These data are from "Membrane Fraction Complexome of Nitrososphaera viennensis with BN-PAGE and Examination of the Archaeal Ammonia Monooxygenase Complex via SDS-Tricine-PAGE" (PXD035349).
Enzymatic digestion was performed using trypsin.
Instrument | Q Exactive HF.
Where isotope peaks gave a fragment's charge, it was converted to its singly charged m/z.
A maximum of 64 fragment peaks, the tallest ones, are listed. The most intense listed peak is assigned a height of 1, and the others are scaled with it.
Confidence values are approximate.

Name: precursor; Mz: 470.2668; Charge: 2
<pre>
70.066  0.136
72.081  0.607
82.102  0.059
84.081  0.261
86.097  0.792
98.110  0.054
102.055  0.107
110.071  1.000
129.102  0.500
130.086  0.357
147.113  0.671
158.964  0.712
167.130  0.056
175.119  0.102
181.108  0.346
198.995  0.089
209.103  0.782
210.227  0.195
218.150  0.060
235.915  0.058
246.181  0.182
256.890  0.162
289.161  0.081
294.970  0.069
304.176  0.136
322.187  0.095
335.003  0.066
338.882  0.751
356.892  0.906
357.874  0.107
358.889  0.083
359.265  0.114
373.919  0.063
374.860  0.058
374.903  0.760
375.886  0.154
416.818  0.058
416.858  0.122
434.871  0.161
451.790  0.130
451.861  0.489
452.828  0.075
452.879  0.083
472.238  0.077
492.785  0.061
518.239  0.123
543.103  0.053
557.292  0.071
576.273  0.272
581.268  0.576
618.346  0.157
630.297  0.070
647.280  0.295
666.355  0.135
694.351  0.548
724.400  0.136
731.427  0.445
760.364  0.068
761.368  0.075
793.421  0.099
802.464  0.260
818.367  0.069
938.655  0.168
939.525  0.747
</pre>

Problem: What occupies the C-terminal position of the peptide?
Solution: K = lysine.

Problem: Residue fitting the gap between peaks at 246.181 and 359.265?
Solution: Delta = 113.084; match: leucine or isoleucine (L/I) (residue mass 113.084).

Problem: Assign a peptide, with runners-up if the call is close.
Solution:
1) HAISGDLVK [99%]

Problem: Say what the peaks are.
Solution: 147.113 = y1 | 246.181 = y2 | 359.265 = y3 | 618.346 = y6 | 731.427 = y7 | 802.464 = y8 | 209.103 = b2 | 322.187 = b3 | 581.268 = b6 | 694.351 = b7 | 793.421 = b8 | 129.102 = y1-H2O | 130.086 = y1-NH3 | 304.176 = b3-H2O | 181.108 = a2 | 666.355 = a7 | 939.525 = p | 72.081 = immonium V | 84.081 = immonium K-NH3 | 86.097 = immonium L/I | 110.071 = immonium H